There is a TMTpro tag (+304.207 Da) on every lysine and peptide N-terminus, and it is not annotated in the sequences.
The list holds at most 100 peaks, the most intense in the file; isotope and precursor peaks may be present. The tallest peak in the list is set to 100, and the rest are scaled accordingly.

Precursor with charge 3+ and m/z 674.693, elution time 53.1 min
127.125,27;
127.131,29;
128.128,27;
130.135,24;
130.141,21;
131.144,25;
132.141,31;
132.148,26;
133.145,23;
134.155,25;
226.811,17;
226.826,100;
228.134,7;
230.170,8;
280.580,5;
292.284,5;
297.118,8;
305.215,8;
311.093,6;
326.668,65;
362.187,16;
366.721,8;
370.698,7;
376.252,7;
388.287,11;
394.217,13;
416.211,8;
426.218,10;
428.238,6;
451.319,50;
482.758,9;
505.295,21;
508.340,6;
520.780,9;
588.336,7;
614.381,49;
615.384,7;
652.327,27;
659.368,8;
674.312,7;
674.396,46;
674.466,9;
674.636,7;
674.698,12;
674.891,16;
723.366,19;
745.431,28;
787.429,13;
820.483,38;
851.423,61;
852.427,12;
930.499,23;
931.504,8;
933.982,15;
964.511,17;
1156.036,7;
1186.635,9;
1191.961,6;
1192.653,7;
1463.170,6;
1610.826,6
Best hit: AEM(ox)AQIQGQMYK (confidence 0.50) or AEM(ox)AQLQGQMYK (confidence 0.50)
I/L variants: identical fragment masses.
Observed mass: 2021.057 Da
Peaks accounted for (best match):
mz,ion
451.319,y_1
614.381,y_2
745.431,y_3
930.499,y_5
376.252,b_1
505.295,b_2
652.327,b_3
723.366,b_4
851.423,b_5
964.511,b_6
659.368,b_4-CH4SO
787.429,b_5-CH4SO
305.215,tag ion
127.125,tag reporter
127.131,tag reporter
128.128,tag reporter
130.135,tag reporter
130.141,tag reporter
131.144,tag reporter
132.141,tag reporter
132.148,tag reporter
133.145,tag reporter
134.155,tag reporter
615.384,y_2 isotope
852.427,b_5 isotope
931.504,y_5 isotope

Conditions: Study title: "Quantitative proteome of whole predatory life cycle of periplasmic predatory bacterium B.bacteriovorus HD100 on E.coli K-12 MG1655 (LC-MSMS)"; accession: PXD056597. Organism(s): Bdellovibrio bacteriovorus HD100. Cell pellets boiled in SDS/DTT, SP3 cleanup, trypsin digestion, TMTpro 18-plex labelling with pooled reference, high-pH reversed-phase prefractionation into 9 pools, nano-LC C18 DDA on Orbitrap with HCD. Conditions of this sample: strain: HD100 and K-12 MG1655; material: cell pellet; genotype: wild type; medium: Ca/HEPES buffer. Digestion: trypsin. Measured on Orbitrap Fusion Lumos.